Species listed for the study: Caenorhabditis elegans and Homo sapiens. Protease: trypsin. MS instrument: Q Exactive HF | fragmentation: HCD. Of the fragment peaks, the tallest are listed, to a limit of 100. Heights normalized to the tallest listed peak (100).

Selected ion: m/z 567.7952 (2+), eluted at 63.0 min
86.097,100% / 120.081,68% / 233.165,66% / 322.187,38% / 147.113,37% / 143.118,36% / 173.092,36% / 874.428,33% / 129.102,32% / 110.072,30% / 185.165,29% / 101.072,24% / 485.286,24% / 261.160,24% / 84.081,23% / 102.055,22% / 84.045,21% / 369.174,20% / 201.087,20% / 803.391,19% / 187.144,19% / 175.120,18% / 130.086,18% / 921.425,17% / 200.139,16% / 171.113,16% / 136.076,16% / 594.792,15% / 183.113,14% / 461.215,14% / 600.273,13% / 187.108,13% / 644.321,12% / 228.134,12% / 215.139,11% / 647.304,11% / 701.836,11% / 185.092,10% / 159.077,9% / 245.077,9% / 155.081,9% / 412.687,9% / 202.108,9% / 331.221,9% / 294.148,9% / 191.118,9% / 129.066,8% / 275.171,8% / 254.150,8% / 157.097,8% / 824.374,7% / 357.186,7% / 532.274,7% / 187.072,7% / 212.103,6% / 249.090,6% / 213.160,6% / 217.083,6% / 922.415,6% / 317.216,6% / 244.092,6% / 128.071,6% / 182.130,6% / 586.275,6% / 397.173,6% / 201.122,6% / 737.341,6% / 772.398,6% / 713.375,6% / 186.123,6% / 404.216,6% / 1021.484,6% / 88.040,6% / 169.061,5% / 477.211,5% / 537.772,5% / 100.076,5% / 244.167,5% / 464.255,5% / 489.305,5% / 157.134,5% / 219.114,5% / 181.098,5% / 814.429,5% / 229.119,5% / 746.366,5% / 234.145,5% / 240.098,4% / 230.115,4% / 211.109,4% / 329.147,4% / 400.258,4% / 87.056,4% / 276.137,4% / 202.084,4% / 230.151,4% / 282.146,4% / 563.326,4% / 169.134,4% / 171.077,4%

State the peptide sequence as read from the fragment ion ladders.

The precursor ion (m/z 567.7952, charge 2+) has a neutral mass of 1133.576 Da.

For the y series, read from the C-terminus and start from water plus a proton (19.018):
y1 147.113: +128.095 = K
y? 275.171: +128.058 = a gap consistent with Q, or A + G
y? 404.216: +129.045 = E
y? 532.274: +128.058 = Q
y? 647.304: +115.030 = D
y? 746.366: +99.062 = V
y? 803.391: +57.025 = G
y? 874.428: +71.037 = A
Going from the last y ion to the whole peptide (MH+): 260.16 = a gap consistent with F + L/I

Combined: <260.16>AGVDQE<128.058>K. These steps give only the mass of each gap.

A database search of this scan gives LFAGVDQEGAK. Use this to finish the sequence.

- LF: calculated 260.152, observed 260.16
- GA: calculated 128.059, observed 128.058
Peptide mass: 1133.572 Da (calculated).

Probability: 99%
Assigned peaks:
86.097,imm. L/I
120.081,imm. F
233.165,a2
147.113,y1
874.428,y9
129.102,y1-18
101.072,imm. Q
261.160,b2
84.081,imm. K-17
102.055,imm. E
84.045,imm. E-18
803.391,y8
130.086,y1-17
200.139,y2-18
228.134,AGV internal
647.304,y6
275.171,y3
532.274,y5
201.122,y2-17
404.216,y4
88.040,imm. D
746.366,y7
276.137,FAG internal